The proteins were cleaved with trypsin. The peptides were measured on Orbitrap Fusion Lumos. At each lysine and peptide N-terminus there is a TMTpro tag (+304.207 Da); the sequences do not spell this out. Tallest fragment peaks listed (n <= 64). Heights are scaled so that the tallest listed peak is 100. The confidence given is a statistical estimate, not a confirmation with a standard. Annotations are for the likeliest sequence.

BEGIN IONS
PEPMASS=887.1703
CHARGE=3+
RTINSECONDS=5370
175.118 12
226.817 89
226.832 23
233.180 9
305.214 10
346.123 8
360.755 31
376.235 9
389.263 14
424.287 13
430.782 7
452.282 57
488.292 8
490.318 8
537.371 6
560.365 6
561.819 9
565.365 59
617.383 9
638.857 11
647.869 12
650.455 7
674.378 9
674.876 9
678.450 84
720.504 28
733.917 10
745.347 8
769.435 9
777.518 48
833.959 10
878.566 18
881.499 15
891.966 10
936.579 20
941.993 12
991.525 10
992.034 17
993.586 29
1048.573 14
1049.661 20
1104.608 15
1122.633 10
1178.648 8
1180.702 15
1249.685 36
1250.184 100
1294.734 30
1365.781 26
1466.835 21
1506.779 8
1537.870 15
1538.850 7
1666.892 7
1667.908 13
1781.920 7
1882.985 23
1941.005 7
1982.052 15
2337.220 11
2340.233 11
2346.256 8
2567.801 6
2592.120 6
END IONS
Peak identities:
175.12	y1 +R
720.50	y3 +KL
360.76	y3^2
936.58	y5 +TD
1049.66	y6 +L
1180.70	y7 +M
647.87	y8^2 +N
1466.84	y10 +TA
733.92	y10^2
1537.87	y11 +A
769.44	y11^2
1666.89	y12 +E
833.96	y12^2
1781.92	y13 +D
1882.99	y14 +T
941.99	y14^2
1982.05	y15 +V
991.53	y15^2
1104.61	y17^2 +LI
452.28	b1 +F
565.37	b2 +L
678.45	b3 +I
777.52	b4 +V
878.57	b5 +T
993.59	b6 +D
1122.63	b7 +E
674.88	y9-17^2
424.29	a1
537.37	a2
650.46	a3
881.50	parent-17^3
346.12	TDE internal
305.21	whole tag
992.03	y15^2 isotope
1667.91	y12 isotope
Candidate sequences: {"FLIVTDEATANMLTDKLR": "confident, 99%"}
Formula: C106[13C]14H201N25[15N]4O35S; Error: -0.8 ppm; Explained intensity: 58%